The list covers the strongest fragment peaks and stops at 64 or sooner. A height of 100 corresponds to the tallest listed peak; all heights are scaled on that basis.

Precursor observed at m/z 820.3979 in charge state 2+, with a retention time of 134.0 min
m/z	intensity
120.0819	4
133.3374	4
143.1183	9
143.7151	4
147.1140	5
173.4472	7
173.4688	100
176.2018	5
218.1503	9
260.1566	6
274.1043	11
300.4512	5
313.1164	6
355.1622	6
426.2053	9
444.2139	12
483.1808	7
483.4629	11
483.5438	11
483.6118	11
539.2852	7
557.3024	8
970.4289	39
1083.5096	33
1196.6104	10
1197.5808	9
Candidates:
- GLSDALIC[Carboxymethyl]TDDFIAK [0.90]
Calculated monoisotopic mass: 1638.7811 Da
Precursor error: +0.1 ppm
Explained intensity: 47%
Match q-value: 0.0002
Protein's organism: Homo sapiens
Precursor neutral mass: 1638.781 Da
Order not fixed by the main ion series: G1-A5, C8-I13
Assignments: 120.0819 = imm(F), 143.1183 = a2, 147.1140 = y1, 218.1503 = y2, 274.1043 = internal SDA, 355.1622 = b4-H2O, 426.2053 = b5-H2O, 444.2139 = b5, 539.2852 = b6-H2O, 557.3024 = b6, 970.4289 = y8, 1083.5096 = y9, 1196.6104 = y10

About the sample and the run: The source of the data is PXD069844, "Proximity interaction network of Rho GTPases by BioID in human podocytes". Source organism: Homo sapiens. Sample conditions: material: immortalized podocytes, streptavidin pulldown; treatment: BioID bait Rac1; genotype: wild type. Peptides were produced with trypsin as the protease. The experiment used Orbitrap Fusion as its mass spectrometer.